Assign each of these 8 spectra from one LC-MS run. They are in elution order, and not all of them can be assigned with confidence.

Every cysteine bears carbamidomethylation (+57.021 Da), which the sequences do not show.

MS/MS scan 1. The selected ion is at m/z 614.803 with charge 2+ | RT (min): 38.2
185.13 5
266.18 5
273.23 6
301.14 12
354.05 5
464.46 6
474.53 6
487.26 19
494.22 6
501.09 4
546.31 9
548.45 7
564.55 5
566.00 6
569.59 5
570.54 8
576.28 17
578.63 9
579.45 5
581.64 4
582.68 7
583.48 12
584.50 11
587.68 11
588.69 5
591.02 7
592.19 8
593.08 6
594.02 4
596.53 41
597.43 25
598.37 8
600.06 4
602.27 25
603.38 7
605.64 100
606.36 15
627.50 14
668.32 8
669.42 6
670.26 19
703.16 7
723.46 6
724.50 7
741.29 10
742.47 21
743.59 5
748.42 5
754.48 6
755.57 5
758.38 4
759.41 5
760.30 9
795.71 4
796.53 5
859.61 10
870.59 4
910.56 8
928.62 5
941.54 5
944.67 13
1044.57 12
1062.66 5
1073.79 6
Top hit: HYADDYLR[+10.0083]R[+10.0083], confident, 99%
Molecular formula: C41[13C]12H77N9[15N]8O16 | Calculated mass: 1227.5900 Da | Intensity explained: 39%
Labelled peaks:
185.13 5 y_1
266.18 5 none
273.23 6 a_2
301.14 12 b_2
354.05 5 none
464.46 6 y_3
474.53 6 none
487.26 19 b_4
494.22 6 none
501.09 4 none
546.31 9 y_8^2
548.45 7 none
564.55 5 none
566.00 6 none
569.59 5 none
570.54 8 none
576.28 17 none
578.63 9 none
579.45 5 none
581.64 4 none
582.68 7 none
583.48 12 none
584.50 11 none
587.68 11 none
588.69 5 none
591.02 7 none
592.19 8 none
593.08 6 none
594.02 4 none
596.53 41 none
597.43 25 none
598.37 8 none
600.06 4 none
602.27 25 b_5
603.38 7 b_5 13C
605.64 100 parent-H2O^2
606.36 15 none
627.50 14 y_4
668.32 8 none
669.42 6 none
670.26 19 none
703.16 7 none
723.46 6 none
724.50 7 y_5-H2O
741.29 10 none
742.47 21 y_5
743.59 5 y_5 13C
748.42 5 none
754.48 6 none
755.57 5 none
758.38 4 none
759.41 5 none
760.30 9 none
795.71 4 none
796.53 5 none
859.61 10 none
870.59 4 none
910.56 8 y_7-H2O
928.62 5 y_7
941.54 5 none
944.67 13 none
1044.57 12 b_8
1062.66 5 none
1073.79 6 none

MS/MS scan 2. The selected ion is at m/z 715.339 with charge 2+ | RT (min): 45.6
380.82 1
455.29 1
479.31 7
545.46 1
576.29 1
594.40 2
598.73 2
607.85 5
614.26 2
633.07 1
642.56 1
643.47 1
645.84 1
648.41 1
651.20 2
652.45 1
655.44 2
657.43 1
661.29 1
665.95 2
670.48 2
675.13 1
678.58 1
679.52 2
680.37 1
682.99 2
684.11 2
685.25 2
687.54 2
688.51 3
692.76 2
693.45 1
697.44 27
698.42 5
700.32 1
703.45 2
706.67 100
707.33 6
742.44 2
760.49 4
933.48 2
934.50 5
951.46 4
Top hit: QSPGQGDR[+10.0083]DFFR[+10.0083], leaning, 75%
Labelled peaks:
380.82 1 none
455.29 1 none
479.31 7 y_3
545.46 1 none
576.29 1 none
594.40 2 none
598.73 2 none
607.85 5 y_10^2
614.26 2 none
633.07 1 none
642.56 1 none
643.47 1 none
645.84 1 none
648.41 1 none
651.20 2 none
652.45 1 none
655.44 2 none
657.43 1 none
661.29 1 none
665.95 2 none
670.48 2 none
675.13 1 none
678.58 1 none
679.52 2 none
680.37 1 none
682.99 2 none
684.11 2 none
685.25 2 none
687.54 2 none
688.51 3 none
692.76 2 none
693.45 1 none
697.44 27 none
698.42 5 none
700.32 1 none
703.45 2 none
706.67 100 parent-H2O^2
707.33 6 none
742.44 2 none
760.49 4 y_5
933.48 2 none
934.50 5 b_9-NH3
951.46 4 b_9

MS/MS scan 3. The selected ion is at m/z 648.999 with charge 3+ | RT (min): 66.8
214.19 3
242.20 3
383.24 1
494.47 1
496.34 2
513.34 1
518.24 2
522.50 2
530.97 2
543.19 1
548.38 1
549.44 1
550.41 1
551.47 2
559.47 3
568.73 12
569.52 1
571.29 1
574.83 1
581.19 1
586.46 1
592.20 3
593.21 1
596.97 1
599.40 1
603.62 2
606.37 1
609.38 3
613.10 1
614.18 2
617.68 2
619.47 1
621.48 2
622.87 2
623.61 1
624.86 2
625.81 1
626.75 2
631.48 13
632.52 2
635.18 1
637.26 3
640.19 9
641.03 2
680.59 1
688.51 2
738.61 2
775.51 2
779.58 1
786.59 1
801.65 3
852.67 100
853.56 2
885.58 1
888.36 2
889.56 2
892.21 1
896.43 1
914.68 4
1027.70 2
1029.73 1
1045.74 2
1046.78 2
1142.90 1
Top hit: SPGMPPGANTINPAVIEGGR[+10.0083], doubtful, 35%
Labelled peaks:
214.19 3 a_3
242.20 3 none
383.24 1 none
494.47 1 none
496.34 2 none
513.34 1 none
518.24 2 none
522.50 2 none
530.97 2 none
543.19 1 none
548.38 1 none
549.44 1 none
550.41 1 none
551.47 2 none
559.47 3 none
568.73 12 y_11^2
569.52 1 none
571.29 1 none
574.83 1 none
581.19 1 none
586.46 1 none
592.20 3 none
593.21 1 none
596.97 1 none
599.40 1 none
603.62 2 none
606.37 1 none
609.38 3 none
613.10 1 none
614.18 2 none
617.68 2 none
619.47 1 none
621.48 2 none
622.87 2 none
623.61 1 none
624.86 2 none
625.81 1 none
626.75 2 none
631.48 13 none
632.52 2 none
635.18 1 none
637.26 3 none
640.19 9 y_6
641.03 2 y_6 13C
680.59 1 none
688.51 2 none
738.61 2 none
775.51 2 none
779.58 1 none
786.59 1 none
801.65 3 none
852.67 100 y_17^2 or b_18^2
853.56 2 none
885.58 1 none
888.36 2 none
889.56 2 none
892.21 1 none
896.43 1 none
914.68 4 none
1027.70 2 none
1029.73 1 none
1045.74 2 none
1046.78 2 none
1142.90 1 none

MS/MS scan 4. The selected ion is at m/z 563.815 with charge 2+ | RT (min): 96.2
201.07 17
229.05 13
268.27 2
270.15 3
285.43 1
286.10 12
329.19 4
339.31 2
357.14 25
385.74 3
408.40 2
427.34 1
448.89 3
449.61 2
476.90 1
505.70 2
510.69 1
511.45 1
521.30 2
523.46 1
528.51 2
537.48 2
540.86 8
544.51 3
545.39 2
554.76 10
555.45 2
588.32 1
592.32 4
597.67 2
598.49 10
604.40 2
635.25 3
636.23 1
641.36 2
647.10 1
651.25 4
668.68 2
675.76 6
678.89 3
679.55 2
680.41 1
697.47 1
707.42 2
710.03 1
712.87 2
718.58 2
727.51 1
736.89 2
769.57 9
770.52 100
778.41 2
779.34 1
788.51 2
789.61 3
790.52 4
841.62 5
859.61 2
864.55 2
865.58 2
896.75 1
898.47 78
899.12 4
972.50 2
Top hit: DIGAPYEILK[+8.0142], confident, 99%
Molecular formula: C46[13C]6H83N9[15N]2O16 | Calculated mass: 1125.6161 Da | Intensity explained: 66%
Labelled peaks:
201.07 17 a_2
229.05 13 b_2
268.27 2 y_2
270.15 3 none
285.43 1 none
286.10 12 b_3
329.19 4 a_4
339.31 2 none
357.14 25 b_4
385.74 3 y_6^2
408.40 2 none
427.34 1 none
448.89 3 none
449.61 2 none
476.90 1 none
505.70 2 none
510.69 1 none
511.45 1 none
521.30 2 none
523.46 1 none
528.51 2 none
537.48 2 none
540.86 8 none
544.51 3 none
545.39 2 none
554.76 10 parent-H2O^2
555.45 2 none
588.32 1 none
592.32 4 none
597.67 2 none
598.49 10 none
604.40 2 none
635.25 3 none
636.23 1 none
641.36 2 none
647.10 1 none
651.25 4 none
668.68 2 none
675.76 6 none
678.89 3 none
679.55 2 none
680.41 1 none
697.47 1 none
707.42 2 none
710.03 1 none
712.87 2 none
718.58 2 none
727.51 1 none
736.89 2 none
769.57 9 none
770.52 100 y_6
778.41 2 none
779.34 1 none
788.51 2 none
789.61 3 none
790.52 4 none
841.62 5 none
859.61 2 none
864.55 2 none
865.58 2 none
896.75 1 none
898.47 78 y_8
899.12 4 none
972.50 2 none

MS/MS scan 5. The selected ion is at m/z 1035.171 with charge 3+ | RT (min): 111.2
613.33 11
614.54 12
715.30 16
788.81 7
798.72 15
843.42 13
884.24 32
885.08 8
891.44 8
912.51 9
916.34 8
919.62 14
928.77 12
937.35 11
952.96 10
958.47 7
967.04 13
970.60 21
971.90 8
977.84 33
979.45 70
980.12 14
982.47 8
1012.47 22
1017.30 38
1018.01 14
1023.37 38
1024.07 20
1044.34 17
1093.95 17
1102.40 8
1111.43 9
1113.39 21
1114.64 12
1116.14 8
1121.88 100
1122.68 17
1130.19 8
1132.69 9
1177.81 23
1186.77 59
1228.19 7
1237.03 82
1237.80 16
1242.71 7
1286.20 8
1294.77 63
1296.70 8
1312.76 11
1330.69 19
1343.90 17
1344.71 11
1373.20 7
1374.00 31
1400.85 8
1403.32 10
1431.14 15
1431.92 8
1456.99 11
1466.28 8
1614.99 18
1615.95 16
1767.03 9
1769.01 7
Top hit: QNDSADTEGVEPTYHVLDLQNVLR[+10.0083]EDK[+8.0142], confident, 99%
Molecular formula: C118[13C]12H205N31[15N]6O50 | Calculated mass: 3102.4861 Da | Intensity explained: 52%
Labelled peaks:
613.33 11 none
614.54 12 none
715.30 16 b_7-NH3
788.81 7 none
798.72 15 none
843.42 13 b_8-H2O
884.24 32 none
885.08 8 none
891.44 8 y_7
912.51 9 none
916.34 8 y_24^3
919.62 14 none
928.77 12 b_17^2
937.35 11 none
952.96 10 none
958.47 7 none
967.04 13 none
970.60 21 y_16-H2O^2
971.90 8 none
977.84 33 none
979.45 70 y_16^2
980.12 14 none
982.47 8 none
1012.47 22 none
1017.30 38 b_10
1018.01 14 none
1023.37 38 none
1024.07 20 none
1044.34 17 y_17^2
1093.95 17 y_18^2
1102.40 8 none
1111.43 9 none
1113.39 21 none
1114.64 12 y_9-H2O
1116.14 8 none
1121.88 100 y_19^2
1122.68 17 none
1130.19 8 none
1132.69 9 y_9
1177.81 23 y_20-H2O^2
1186.77 59 y_20^2
1228.19 7 y_21-H2O^2
1237.03 82 y_21^2
1237.80 16 none
1242.71 7 none
1286.20 8 none
1294.77 63 y_22^2
1296.70 8 none
1312.76 11 none
1330.69 19 none
1343.90 17 none
1344.71 11 none
1373.20 7 none
1374.00 31 y_24^2
1400.85 8 none
1403.32 10 none
1431.14 15 y_25^2
1431.92 8 none
1456.99 11 none
1466.28 8 b_26-H2O^2
1614.99 18 none
1615.95 16 none
1767.03 9 none
1769.01 7 none

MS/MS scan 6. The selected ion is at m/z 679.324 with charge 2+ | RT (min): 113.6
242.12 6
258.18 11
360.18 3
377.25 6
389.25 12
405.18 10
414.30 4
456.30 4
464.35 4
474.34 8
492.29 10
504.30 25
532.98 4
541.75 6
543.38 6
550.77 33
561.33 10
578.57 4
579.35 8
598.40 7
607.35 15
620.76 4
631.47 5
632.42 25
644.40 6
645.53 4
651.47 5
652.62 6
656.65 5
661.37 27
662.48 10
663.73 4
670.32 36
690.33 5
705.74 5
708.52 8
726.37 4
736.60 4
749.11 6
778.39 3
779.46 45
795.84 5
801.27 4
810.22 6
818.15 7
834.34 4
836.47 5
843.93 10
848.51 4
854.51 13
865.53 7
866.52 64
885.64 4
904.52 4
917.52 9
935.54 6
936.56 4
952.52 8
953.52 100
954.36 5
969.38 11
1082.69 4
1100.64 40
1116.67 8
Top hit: SGLFSSFQDFGR[+10.0083], confident, 99%
Molecular formula: C55[13C]6H86N12[15N]4O19 | Calculated mass: 1356.6338 Da | Intensity explained: 73%
Labelled peaks:
242.12 6 y_2
258.18 11 b_3
360.18 3 none
377.25 6 a_4
389.25 12 y_3
405.18 10 b_4
414.30 4 none
456.30 4 none
464.35 4 a_5
474.34 8 b_5-H2O
492.29 10 b_5
504.30 25 y_4
532.98 4 none
541.75 6 none
543.38 6 none
550.77 33 y_9^2
561.33 10 b_6-H2O
578.57 4 none
579.35 8 b_6
598.40 7 none
607.35 15 y_10^2
620.76 4 none
631.47 5 none
632.42 25 y_5
644.40 6 none
645.53 4 none
651.47 5 none
652.62 6 none
656.65 5 none
661.37 27 none
662.48 10 none
663.73 4 none
670.32 36 parent-H2O^2
690.33 5 none
705.74 5 none
708.52 8 b_7-H2O
726.37 4 b_7
736.60 4 none
749.11 6 none
778.39 3 none
779.46 45 y_6
795.84 5 none
801.27 4 none
810.22 6 none
818.15 7 none
834.34 4 none
836.47 5 b_8-H2O
843.93 10 none
848.51 4 y_7-H2O
854.51 13 b_8
865.53 7 none
866.52 64 y_7
885.64 4 none
904.52 4 none
917.52 9 none
935.54 6 y_8-H2O
936.56 4 none
952.52 8 b_9-NH3
953.52 100 y_8
954.36 5 y_8 13C
969.38 11 b_9
1082.69 4 none
1100.64 40 y_9
1116.67 8 b_10

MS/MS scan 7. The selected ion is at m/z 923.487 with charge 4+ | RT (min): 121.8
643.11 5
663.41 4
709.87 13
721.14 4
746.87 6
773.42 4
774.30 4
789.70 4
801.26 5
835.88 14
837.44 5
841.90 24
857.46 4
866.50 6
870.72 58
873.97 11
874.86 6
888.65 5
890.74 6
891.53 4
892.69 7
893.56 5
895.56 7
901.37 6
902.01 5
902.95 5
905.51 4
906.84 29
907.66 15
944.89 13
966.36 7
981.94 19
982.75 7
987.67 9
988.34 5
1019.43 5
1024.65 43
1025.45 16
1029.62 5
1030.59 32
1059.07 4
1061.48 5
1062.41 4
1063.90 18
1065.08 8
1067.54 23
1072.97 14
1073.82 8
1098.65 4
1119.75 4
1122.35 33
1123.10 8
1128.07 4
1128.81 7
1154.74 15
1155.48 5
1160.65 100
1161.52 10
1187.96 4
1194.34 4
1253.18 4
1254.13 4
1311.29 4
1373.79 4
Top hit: LVDFQQQIVDHIQPVKQEFIPAERDEALVER picked at isotope +1, tentative, 40% / LVDFQQQIVDHIQPVKQ[+0.9840]EFIPAERDEALVER, doubtful, 30%
Labelled peaks, taking the likeliest candidate:
643.11 5 none
663.41 4 none
709.87 13 none
721.14 4 none
746.87 6 none
773.42 4 none
774.30 4 none
789.70 4 none
801.26 5 none
835.88 14 none
837.44 5 none
841.90 24 none
857.46 4 none
866.50 6 none
870.72 58 none
873.97 11 y_22^3
874.86 6 none
888.65 5 none
890.74 6 none
891.53 4 none
892.69 7 none
893.56 5 none
895.56 7 none
901.37 6 none
902.01 5 none
902.95 5 none
905.51 4 none
906.84 29 y_23^3
907.66 15 none
944.89 13 b_16^2 or y_24^3
966.36 7 none
981.94 19 none
982.75 7 none
987.67 9 y_8
988.34 5 none
1019.43 5 none
1024.65 43 none
1025.45 16 none
1029.62 5 none
1030.59 32 none
1059.07 4 none
1061.48 5 none
1062.41 4 none
1063.90 18 y_18^2
1065.08 8 none
1067.54 23 none
1072.97 14 none
1073.82 8 none
1098.65 4 none
1119.75 4 none
1122.35 33 none
1123.10 8 none
1128.07 4 none
1128.81 7 none
1154.74 15 none
1155.48 5 none
1160.65 100 none
1161.52 10 none
1187.96 4 none
1194.34 4 none
1253.18 4 none
1254.13 4 none
1311.29 4 none
1373.79 4 none

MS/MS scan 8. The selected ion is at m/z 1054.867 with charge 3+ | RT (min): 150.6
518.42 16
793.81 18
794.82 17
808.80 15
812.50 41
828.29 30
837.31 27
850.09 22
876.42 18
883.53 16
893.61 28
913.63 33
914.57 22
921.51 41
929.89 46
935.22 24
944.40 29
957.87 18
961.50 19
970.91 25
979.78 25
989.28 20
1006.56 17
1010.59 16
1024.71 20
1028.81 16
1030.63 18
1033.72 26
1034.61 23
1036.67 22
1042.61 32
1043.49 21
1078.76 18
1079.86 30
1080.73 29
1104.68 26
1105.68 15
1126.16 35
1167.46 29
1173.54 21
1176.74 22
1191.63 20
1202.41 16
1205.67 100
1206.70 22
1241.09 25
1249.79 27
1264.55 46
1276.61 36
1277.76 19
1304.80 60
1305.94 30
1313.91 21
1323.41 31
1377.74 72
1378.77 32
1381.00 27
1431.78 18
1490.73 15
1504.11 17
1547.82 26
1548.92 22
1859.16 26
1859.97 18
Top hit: APHNISANEAVSLPLTGITAYETFFDTFK[+8.0142], confident, 99%
Molecular formula: C139[13C]6H216N32[15N]2O45 | Calculated mass: 3161.5801 Da | Intensity explained: 61%
Labelled peaks:
518.42 16 y_4
793.81 18 none
794.82 17 none
808.80 15 b_16^2
812.50 41 y_6
828.29 30 b_17-H2O^2
837.31 27 b_17^2
850.09 22 none
876.42 18 none
883.53 16 none
893.61 28 b_18^2
913.63 33 y_7
914.57 22 y_7 13C
921.51 41 none
929.89 46 y_16^2
935.22 24 b_19-H2O^2
944.40 29 b_19^2
957.87 18 none
961.50 19 none
970.91 25 none
979.78 25 b_20^2
989.28 20 none
1006.56 17 none
1010.59 16 none
1024.71 20 none
1028.81 16 none
1030.63 18 none
1033.72 26 none
1034.61 23 none
1036.67 22 none
1042.61 32 y_8
1043.49 21 y_8 13C
1078.76 18 none
1079.86 30 y_19^2
1080.73 29 none
1104.68 26 b_11
1105.68 15 b_11 13C
1126.16 35 none
1167.46 29 none
1173.54 21 none
1176.74 22 none
1191.63 20 b_12
1202.41 16 none
1205.67 100 y_9
1206.70 22 y_9 13C
1241.09 25 none
1249.79 27 b_24^2
1264.55 46 none
1276.61 36 y_10
1277.76 19 y_10 13C
1304.80 60 b_13
1305.94 30 b_13 13C
1313.91 21 none
1323.41 31 b_25^2
1377.74 72 y_11
1378.77 32 y_11 13C
1381.00 27 b_26^2
1431.78 18 none
1490.73 15 y_12
1504.11 17 none
1547.82 26 y_13
1548.92 22 y_13 13C
1859.16 26 y_16
1859.97 18 y_16 13C

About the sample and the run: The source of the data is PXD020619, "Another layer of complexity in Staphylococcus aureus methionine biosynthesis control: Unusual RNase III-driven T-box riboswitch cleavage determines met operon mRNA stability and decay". The origin of the sample is Staphylococcus aureus subsp. aureus str. Newman. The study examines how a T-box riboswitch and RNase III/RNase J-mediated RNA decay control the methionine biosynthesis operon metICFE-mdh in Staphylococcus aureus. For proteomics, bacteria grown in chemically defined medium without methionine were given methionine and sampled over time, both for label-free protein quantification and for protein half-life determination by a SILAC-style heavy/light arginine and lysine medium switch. The peptides result from digestion with trypsin. Which fragmentation method? CID. Fragment masses are of low resolution, good to about 0.5 m/z.